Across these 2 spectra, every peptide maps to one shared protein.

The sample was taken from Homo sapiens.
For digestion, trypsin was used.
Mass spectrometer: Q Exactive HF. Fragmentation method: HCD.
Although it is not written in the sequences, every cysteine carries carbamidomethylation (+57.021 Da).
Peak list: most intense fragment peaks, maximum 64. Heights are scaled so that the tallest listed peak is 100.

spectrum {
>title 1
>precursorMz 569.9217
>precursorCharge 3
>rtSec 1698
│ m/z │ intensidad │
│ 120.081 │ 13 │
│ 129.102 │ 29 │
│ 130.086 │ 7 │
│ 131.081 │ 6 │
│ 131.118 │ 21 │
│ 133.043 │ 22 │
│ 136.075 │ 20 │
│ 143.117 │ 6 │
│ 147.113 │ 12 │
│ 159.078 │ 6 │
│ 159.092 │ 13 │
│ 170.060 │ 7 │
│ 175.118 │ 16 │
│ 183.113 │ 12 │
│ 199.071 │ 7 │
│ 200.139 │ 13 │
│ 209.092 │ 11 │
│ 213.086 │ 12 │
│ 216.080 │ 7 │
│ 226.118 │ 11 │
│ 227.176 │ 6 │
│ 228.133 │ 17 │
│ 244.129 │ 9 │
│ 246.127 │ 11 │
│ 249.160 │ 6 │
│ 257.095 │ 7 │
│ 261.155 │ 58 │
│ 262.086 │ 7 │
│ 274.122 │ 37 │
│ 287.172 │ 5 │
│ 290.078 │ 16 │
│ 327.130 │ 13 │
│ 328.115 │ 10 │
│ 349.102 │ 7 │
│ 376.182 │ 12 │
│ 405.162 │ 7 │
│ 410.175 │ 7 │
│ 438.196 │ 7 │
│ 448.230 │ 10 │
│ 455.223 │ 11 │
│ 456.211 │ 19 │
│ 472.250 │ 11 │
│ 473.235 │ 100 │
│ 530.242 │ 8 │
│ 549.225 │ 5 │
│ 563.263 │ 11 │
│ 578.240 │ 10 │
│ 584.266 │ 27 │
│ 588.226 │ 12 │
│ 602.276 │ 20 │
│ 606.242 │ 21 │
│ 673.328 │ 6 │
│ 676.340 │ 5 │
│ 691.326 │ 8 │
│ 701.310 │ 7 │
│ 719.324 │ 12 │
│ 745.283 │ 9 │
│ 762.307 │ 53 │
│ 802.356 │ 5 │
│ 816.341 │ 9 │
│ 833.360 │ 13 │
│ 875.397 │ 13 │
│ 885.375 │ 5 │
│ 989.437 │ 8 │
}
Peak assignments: 147.113 -> y1, 261.155 -> y2, 131.081 -> y2 2+, 376.182 -> y3, 473.235 -> y4, 602.276 -> y5, 762.307 -> y6, 875.397 -> y7, 438.196 -> y7 2+, 989.437 -> y8, 274.122 -> b2, 405.162 -> b3, 606.242 -> b6, 719.324 -> b7, 833.360 -> b8, 129.102 -> y1-H2O, 130.086 -> y1-NH3, 244.129 -> y2-NH3, 455.223 -> y4-H2O, 456.211 -> y4-NH3, 584.266 -> y5-H2O, 745.283 -> y6-NH3, 588.226 -> b6-H2O, 701.310 -> b7-H2O, 816.341 -> b8-NH3, 246.127 -> a2, 578.240 -> a6, 691.326 -> a7, 200.139 -> internal LN-CO, 213.086 -> internal PN(+0.98), 228.133 -> internal LN, 262.086 -> internal CE-CO, 290.078 -> internal CE, 327.130 -> internal PN(+0.98)N, 349.102 -> internal CMG, 133.043 -> C(cam) immonium
Peptide: LCMGSGLNLCEPN(+0.98)NK, fairly confident

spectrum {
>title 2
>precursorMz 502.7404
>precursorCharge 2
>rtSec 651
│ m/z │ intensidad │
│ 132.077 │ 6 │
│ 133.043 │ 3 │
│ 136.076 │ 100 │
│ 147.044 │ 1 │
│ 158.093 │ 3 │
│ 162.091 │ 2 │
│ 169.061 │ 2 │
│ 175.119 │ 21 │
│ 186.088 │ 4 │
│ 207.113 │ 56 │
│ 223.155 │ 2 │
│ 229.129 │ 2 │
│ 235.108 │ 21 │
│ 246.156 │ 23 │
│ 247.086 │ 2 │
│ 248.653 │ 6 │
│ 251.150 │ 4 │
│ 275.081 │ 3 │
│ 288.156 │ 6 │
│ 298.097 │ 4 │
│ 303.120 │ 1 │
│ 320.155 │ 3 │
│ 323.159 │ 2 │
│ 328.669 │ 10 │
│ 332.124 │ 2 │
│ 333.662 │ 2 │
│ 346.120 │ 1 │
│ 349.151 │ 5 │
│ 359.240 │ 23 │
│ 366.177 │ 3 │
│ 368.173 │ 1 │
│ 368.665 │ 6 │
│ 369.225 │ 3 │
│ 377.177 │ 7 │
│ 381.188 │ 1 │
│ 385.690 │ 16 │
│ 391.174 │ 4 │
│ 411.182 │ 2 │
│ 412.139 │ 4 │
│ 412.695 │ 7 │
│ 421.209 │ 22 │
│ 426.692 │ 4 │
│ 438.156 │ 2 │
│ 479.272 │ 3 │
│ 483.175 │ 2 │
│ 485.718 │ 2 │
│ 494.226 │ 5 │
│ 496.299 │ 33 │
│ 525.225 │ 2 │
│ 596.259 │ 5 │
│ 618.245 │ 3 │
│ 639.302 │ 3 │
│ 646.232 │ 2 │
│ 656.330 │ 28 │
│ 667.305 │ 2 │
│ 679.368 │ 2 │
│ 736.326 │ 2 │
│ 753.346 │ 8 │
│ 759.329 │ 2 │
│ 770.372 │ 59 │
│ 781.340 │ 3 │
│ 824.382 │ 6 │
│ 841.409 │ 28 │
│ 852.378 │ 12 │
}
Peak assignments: 175.119 -> y1, 246.156 -> y2, 359.240 -> y3, 496.299 -> y4, 248.653 -> y4 2+, 656.330 -> y5, 328.669 -> y5 2+, 770.372 -> y6, 385.690 -> y6 2+, 841.409 -> y7, 421.209 -> y7 2+, 235.108 -> b2, 349.151 -> b3, 759.329 -> b6, 158.093 -> y1-NH3, 229.129 -> y2-NH3, 479.272 -> y4-NH3, 639.302 -> y5-NH3, 320.155 -> y5-NH3 2+, 753.346 -> y6-NH3, 377.177 -> y6-NH3 2+, 824.382 -> y7-NH3, 412.695 -> y7-NH3 2+, 332.124 -> b3-NH3, 207.113 -> a2, 494.226 -> parent-NH3 2+, 186.088 -> internal AN, 223.155 -> internal HL-CO, 247.086 -> internal NC-CO, 251.150 -> internal HL, 275.081 -> internal NC, 298.097 -> internal CH, 346.120 -> internal ANC, 411.182 -> internal CHL, 412.139 -> internal NCH, 483.175 -> internal ANCH, 525.225 -> internal NCHL, 133.043 -> C(cam) immonium, 136.076 -> Y immonium
Peptide: YANCHLAR, confident

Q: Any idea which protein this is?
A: Serotransferrin (TF, P02787).

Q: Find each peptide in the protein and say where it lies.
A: LCMGSGLNLCEPNNK (516-530), YANCHLAR (593-600).

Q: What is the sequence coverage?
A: Out of 698 residues, 23; that is 3%.